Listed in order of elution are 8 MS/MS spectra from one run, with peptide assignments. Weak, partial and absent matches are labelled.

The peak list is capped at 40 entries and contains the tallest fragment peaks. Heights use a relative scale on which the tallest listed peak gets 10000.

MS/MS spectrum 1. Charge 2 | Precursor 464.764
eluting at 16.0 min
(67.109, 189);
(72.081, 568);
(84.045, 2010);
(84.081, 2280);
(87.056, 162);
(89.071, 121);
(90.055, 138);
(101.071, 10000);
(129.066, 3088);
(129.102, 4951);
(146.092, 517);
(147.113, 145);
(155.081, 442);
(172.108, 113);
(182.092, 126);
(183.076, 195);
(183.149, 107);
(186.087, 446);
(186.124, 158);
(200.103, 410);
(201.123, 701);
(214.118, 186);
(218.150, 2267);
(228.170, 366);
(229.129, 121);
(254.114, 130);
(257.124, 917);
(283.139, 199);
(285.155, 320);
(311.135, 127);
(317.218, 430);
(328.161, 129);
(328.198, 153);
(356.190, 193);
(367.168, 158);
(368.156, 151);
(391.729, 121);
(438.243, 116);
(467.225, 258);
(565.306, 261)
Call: GAQAANVVKA
Assignment confidence: very high
Modifications: none; Elemental formula: C39H69N13O13; Bonds covered: 6 of 9; From protein: Cold-shock protein (C3744_21640, A0A109FWD4)
Assigned peaks: {"a2": 101.071, "b2": 129.066, "immonium K-17": 84.081, "y2": 218.150, "immonium Q-17": 84.045, "b3": 257.124, "y2-17": 201.123, "immonium V": 72.081, "internal AN": 186.087, "y3": 317.218, "internal AQ": 200.103, "internal VK": 228.170, "internal ANV": 285.155, "internal AANV": 356.190, "internal NV": 214.118, "immonium N": 87.056, "internal NV-28": 186.124, "y1": 90.055, "b4": 328.161, "b4-17": 311.135, "a3": 229.129, "internal AQ-28": 172.108}

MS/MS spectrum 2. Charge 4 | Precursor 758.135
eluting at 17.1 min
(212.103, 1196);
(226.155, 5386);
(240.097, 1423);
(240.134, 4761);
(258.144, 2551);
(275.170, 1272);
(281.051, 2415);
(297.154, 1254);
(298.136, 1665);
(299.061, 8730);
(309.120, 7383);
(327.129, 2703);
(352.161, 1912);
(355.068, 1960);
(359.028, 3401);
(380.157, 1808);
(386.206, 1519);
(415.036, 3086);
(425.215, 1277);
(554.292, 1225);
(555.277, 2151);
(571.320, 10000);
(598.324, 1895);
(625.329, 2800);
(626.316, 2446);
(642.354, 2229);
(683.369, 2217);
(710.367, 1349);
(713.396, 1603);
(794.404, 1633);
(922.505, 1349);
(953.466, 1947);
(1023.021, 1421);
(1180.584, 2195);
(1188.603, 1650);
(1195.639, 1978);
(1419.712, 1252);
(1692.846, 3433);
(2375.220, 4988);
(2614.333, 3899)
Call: EGASAPAAPKAEEKPAEEAPKQEAAPAQQK
Assignment confidence: high
Modifications: none; Elemental formula: C129H209N37O47; Bonds covered: 8 of 29; From protein: Dihydrolipoyllysine-residue succinyltransferase component of 2-oxoglutarate dehydrogenase complex (sucB, A0A0B6AH74)
Assigned peaks: {"y5": 571.320, "internal PK": 226.155, "y22": 2375.220, "internal APA": 240.134, "y25": 2614.333, "y16": 1692.846, "y6-17": 625.329, "b4-18": 327.129, "y2-17": 258.144, "y6": 642.354, "internal PKAEEK": 683.369, "internal PKAEE": 555.277, "y11": 1195.639, "y9-17": 953.466, "y11^2": 598.324, "internal PAE": 298.136, "y7": 713.396, "y3-17": 386.206, "b3-18": 240.097, "internal PAQQ": 425.215, "y2": 275.170, "internal PAQ": 297.154, "y5-17": 554.292}

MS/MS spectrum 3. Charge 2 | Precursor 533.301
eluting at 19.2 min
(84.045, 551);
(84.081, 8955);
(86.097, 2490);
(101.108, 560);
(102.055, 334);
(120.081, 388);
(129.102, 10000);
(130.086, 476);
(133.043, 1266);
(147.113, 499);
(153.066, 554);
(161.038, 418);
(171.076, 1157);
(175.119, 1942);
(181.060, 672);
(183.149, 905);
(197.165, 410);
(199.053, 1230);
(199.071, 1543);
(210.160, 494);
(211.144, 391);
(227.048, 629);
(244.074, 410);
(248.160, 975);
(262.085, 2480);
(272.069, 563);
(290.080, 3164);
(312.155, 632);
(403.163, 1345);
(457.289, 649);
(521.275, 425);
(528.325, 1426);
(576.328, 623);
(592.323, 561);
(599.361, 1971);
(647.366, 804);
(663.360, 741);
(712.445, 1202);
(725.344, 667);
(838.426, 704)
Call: KVIGFGSETK
Assignment confidence: high
Modifications: none; Elemental formula: C48H80N12O15; Bonds covered: 4 of 9; From protein: ATP-dependent Clp protease ATP-binding subunit ClpX (clpX, A0A0B6AP09)
Assigned peaks: {"y1-18": 129.102, "immonium K-17": 84.081, "immonium L/I": 86.097, "b5-17": 528.325, "y2": 248.160, "y8": 838.426, "y7": 725.344, "a1": 101.108, "immonium E-18": 84.045, "y1": 147.113, "b2-18": 210.160, "y1-17": 130.086, "b2-17": 211.144, "immonium F": 120.081, "immonium E": 102.055}

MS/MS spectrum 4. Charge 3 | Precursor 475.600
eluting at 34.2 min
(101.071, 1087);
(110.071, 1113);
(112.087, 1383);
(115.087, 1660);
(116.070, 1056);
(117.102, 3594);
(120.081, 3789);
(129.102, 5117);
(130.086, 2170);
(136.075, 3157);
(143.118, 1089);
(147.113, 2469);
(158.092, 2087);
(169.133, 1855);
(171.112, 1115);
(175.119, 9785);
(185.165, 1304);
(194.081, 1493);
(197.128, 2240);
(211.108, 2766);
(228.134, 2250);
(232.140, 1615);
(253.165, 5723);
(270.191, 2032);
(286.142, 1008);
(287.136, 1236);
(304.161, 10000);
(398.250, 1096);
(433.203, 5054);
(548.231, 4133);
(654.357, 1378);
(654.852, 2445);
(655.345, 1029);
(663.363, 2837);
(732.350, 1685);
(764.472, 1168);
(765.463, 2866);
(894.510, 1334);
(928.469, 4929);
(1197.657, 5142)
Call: VQLRPVAIDEER
Assignment confidence: very high
Modifications: none; Elemental formula: C61H105N19O20; Bonds covered: 9 of 11; From protein: Dihydrolipoyllysine-residue succinyltransferase component of 2-oxoglutarate dehydrogenase complex (sucB, A0A0B6AH74)
Assigned peaks: {"y2": 304.161, "y1": 175.119, "y10": 1197.657, "y3": 433.203, "y8": 928.469, "y4": 548.231, "y11^2": 663.363, "b2-17": 211.108, "y11-17^2": 654.852, "b2": 228.134, "internal PV": 197.128, "y1-17": 158.092, "internal LR": 270.191, "internal PV-28": 169.133, "y6": 732.350, "immonium R-17": 112.087, "y11-18^2": 654.357, "y2-17": 287.136, "b7": 764.472, "internal VA": 171.112, "internal QLR": 398.250, "internal VA-28": 143.118, "immonium Q": 101.071}

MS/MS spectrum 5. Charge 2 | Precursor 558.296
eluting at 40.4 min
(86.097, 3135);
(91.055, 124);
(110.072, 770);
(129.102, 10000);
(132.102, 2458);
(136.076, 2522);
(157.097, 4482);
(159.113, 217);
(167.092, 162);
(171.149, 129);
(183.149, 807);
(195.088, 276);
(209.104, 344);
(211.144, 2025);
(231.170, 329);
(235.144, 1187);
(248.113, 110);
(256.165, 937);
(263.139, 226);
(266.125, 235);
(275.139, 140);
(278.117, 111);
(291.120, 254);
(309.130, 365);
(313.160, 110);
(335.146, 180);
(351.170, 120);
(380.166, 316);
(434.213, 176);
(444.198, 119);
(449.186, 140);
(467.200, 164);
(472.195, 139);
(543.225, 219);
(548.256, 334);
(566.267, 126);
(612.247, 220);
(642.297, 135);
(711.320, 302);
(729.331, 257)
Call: GVVYNGHASVL
Assignment confidence: high
Modifications: none; Elemental formula: C50H78N14O15; Bonds covered: 4 of 10; From protein: Pyruvate kinase (pyk, A0A0B6AVB4)
Assigned peaks: {"a2": 129.102, "b2": 157.097, "immonium L/I": 86.097, "immonium Y": 136.076, "y1": 132.102, "internal VY-28": 235.144, "b3": 256.165, "immonium H": 110.072, "internal NGH": 309.130, "internal HA": 209.104, "y2": 231.170, "internal NGHA": 380.166, "internal GH": 195.088, "internal GHA": 266.125, "internal VY": 263.139, "b9-18^2": 434.213, "internal GH-28": 167.092, "internal YNGH": 472.195}

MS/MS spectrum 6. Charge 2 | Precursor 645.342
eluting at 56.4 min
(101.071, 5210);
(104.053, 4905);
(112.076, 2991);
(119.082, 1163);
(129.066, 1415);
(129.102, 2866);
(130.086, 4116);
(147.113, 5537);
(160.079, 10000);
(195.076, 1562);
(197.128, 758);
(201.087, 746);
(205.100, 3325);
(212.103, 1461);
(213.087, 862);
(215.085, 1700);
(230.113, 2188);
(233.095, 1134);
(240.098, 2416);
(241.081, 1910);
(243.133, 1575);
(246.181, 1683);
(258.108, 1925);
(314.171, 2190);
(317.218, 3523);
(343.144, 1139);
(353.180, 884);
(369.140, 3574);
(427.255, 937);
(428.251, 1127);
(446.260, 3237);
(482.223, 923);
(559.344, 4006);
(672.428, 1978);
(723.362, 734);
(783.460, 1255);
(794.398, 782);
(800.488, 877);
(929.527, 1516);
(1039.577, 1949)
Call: MTQEQIIEAVK
Assignment confidence: very high
Modifications: none; Elemental formula: C55H96N14O19S; Bonds covered: 9 of 10; From protein: Large ribosomal subunit protein bL12 (rplL, A0A0B6AB14)
Assigned peaks: {"y1": 147.113, "immonium Q": 101.071, "immonium M": 104.053, "y1-17": 130.086, "y5": 559.344, "y3": 317.218, "a2": 205.100, "y4": 446.260, "y1-18": 129.102, "internal QE-18": 240.098, "internal IEA": 314.171, "internal TQ": 230.113, "y6": 672.428, "y9-18": 1039.577, "internal QE": 258.108, "b2-18": 215.085, "y2": 246.181, "internal IE": 243.133, "y8": 929.527, "internal TQ-18": 212.103, "y7-17": 783.460, "b3-18": 343.144, "b2": 233.095, "y4-18": 428.251, "internal IIEA": 427.255, "y7": 800.488, "internal EA": 201.087}

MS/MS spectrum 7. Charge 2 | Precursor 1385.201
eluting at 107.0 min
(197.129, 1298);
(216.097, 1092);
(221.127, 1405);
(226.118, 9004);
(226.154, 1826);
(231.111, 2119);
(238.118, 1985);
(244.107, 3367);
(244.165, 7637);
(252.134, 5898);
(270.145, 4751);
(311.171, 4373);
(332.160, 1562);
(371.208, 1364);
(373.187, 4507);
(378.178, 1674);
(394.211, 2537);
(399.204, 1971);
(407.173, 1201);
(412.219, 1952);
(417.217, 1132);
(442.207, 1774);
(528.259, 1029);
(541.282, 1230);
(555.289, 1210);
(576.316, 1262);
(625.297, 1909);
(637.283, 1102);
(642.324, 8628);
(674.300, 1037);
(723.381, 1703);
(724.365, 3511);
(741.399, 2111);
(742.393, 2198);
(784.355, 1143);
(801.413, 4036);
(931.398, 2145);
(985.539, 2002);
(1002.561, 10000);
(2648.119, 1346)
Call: YGWGSPATFPQFSILDPVNTFTVPK
Assignment confidence: low
Assigned peaks: {"y9": 1002.561, "y2": 244.165, "y9-17": 985.539, "y2-18": 226.154, "b3": 407.173}

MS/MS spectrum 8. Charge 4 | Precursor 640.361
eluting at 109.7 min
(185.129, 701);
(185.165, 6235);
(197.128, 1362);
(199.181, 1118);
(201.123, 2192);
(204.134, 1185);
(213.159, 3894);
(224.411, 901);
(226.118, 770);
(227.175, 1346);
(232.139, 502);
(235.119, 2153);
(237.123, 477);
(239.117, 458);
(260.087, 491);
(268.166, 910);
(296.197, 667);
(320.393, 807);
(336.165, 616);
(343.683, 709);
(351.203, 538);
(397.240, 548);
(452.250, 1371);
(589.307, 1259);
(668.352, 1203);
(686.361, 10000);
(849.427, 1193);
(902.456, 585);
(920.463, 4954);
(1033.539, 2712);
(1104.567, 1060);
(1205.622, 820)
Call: VLIGDSLAATVSLLTAIAYPHTFGK
Assignment confidence: high
Modifications: none; Elemental formula: C119H192N28O34; Bonds covered: 11 of 24; From protein: Esterase family protein (BG04_3040, A0A0B6AM83)
Assigned peaks: {"y6": 686.361, "a2": 185.165, "y8": 920.463, "b2": 213.159, "y9": 1033.539, "internal SL": 201.123, "internal PH": 235.119, "y4": 452.250, "internal LI": 227.175, "y5": 589.307, "y6-18": 668.352, "y7": 849.427, "y2": 204.134, "internal LI-28": 199.181, "y10": 1104.567, "y11": 1205.622, "y6^2": 343.683, "internal LA": 185.129, "internal PHT": 336.165, "y8-18": 902.456, "y3": 351.203, "internal GDS": 260.087}

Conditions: The specimen is from Priestia megaterium NBRC 15308 = ATCC 14581. The sample: strain: NBRC 15308 (ATCC 14581). Enzyme: trypsin. For these measurements the instrument was Q Exactive.